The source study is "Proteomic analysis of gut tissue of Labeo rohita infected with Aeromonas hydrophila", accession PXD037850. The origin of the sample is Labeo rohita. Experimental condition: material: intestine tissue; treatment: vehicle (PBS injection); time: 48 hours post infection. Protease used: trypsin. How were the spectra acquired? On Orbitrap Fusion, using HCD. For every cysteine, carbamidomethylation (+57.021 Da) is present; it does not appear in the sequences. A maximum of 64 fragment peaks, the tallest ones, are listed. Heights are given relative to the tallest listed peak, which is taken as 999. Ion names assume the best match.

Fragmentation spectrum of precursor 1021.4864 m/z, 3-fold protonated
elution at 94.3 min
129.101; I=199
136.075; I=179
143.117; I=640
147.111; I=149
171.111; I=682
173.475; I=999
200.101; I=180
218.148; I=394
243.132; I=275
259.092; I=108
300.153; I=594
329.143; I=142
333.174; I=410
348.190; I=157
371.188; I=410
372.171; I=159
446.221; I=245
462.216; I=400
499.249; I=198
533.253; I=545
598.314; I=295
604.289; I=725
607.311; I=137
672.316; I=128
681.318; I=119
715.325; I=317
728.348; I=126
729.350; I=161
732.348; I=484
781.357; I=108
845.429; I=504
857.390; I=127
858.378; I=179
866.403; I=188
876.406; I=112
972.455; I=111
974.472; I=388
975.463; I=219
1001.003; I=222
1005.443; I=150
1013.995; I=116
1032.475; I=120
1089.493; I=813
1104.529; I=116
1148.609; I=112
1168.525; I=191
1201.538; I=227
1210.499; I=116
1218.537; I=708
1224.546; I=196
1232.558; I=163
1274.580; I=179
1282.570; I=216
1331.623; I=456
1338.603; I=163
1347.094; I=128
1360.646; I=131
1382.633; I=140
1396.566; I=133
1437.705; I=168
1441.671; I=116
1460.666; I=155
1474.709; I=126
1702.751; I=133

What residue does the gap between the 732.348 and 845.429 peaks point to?
The gap comes to 113.081. The residue that fits is leucine or isoleucine (L/I), residue mass 113.084.

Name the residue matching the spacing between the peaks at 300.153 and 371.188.
The gap equals 71.035 and corresponds to alanine (A), which has a residue mass of 71.037.

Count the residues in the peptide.
Residues: 27.

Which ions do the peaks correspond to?
129.101: y1-H2O; 143.117: a2; 147.111: y1; 171.111: b2; 200.101: AQ internal; 218.148: y2; 243.132: LE internal; 259.092: EE internal; 300.153: b3; 329.143: EAQ internal; 333.174: y3; 371.188: b4; 372.171: LEE internal; 462.216: y4; 499.249: b5; 533.253: y5; 598.314: b6; 604.289: y6; 715.325: y7-NH3; 728.348: b13-H2O++; 732.348: y7; 845.429: y8; 857.390: b15-H2O++; 866.403: b15++; 974.472: y9; 1089.493: y10; 1168.525: y20++; 1218.537: y11; 1224.546: y21-NH3++; 1331.623: y12; 1460.666: y13

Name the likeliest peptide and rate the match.
GLEAQVEEM(ox)KTQLEELEDELQAAEDAK 99%

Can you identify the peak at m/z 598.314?
The signal at m/z 598.314 is annotated b6: the first 6 residues (GLEAQV), charge 1+.

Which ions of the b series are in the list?
b2, b3, b4, b5, b6 and b15.

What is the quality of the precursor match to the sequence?
Computed m/z 1021.4835, giving +2.9 ppm error.